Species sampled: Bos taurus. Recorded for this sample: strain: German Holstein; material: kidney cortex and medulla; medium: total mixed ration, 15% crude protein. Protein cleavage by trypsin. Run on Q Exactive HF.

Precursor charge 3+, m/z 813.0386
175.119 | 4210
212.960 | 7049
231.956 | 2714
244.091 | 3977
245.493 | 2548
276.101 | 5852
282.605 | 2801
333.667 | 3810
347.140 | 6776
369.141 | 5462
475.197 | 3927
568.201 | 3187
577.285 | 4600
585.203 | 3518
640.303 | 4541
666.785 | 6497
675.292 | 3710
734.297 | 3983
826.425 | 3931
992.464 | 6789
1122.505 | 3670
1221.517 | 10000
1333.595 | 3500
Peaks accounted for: y13 = 1221.517, y10 = 992.464, b3 = 347.140, y14-NH3^2 = 666.785, b2 = 276.101, y5 = 577.285, b6 = 734.297, b4 = 475.197, y14^2 = 675.292
Call: M[Oxidation]QAQMQLQLQGGDGDSGVHGQHV
Est. probability: 0.90
Elemental formula: C98H157N33O36S2
Calculated mass: 2436.0910 Da
Precursor error: +1.2 ppm
Protein match: Septin-2 (SEPTIN2, Q2NKY7)
Residues: 339-361
Organism: Bos taurus
Observed mass: 2436.094 Da
Order not fixed by the main ion series: M1-Q2, M5-Q6, L7-L9, G11-D13, G14-V18, H19-V23